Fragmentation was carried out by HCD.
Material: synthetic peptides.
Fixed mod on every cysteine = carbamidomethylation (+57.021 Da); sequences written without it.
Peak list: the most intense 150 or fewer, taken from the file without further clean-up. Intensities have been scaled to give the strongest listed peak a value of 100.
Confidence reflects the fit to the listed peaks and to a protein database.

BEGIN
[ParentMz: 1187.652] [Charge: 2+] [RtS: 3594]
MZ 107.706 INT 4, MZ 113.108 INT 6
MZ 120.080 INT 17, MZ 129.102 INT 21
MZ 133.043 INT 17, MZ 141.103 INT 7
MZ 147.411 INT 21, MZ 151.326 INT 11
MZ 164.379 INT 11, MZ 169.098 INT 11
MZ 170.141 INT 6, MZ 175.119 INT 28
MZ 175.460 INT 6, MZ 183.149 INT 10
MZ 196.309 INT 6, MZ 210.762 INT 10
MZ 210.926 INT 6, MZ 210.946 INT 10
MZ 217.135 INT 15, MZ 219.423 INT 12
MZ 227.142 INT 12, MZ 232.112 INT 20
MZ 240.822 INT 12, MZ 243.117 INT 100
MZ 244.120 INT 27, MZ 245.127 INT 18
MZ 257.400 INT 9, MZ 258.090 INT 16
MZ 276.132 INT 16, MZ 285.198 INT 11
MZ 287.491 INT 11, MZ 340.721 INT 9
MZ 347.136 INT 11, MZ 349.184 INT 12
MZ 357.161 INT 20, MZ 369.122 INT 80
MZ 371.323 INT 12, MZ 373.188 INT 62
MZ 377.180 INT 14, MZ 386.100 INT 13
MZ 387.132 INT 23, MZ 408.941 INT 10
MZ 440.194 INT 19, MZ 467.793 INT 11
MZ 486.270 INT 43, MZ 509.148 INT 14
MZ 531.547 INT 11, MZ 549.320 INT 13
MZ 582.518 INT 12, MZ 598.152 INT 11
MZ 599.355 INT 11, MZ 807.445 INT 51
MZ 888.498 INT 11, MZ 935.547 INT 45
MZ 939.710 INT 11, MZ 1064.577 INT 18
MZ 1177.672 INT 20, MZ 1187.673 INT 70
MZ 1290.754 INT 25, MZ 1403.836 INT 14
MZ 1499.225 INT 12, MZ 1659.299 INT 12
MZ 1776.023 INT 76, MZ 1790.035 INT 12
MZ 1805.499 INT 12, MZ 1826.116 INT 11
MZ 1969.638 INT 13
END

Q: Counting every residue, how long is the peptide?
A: Residues: 19.

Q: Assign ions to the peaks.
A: 175.12 y1 | 807.45 y6 | 935.55 y7 | 1064.58 y8 | 1177.67 y9 | 1290.75 y10 | 1403.84 y11 | 1776.02 y14 | 888.50 y14²⁺ | 387.13 b3 | 369.12 b3-H2O | 373.19 CVL internal | 486.27 LPFQ internal | 599.36 PFQLL internal | 120.08 F immonium | 133.04 C(cam) immonium

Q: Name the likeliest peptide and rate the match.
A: EPCVLPFQLLLEKPFQIFR
Reliability: very high, 99%

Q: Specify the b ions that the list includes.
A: b3.

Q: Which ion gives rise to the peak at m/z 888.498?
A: What appears at m/z 888.498 is y14²⁺, namely the last 14 residues (PFQLLLEKPFQIFR), charge 2+.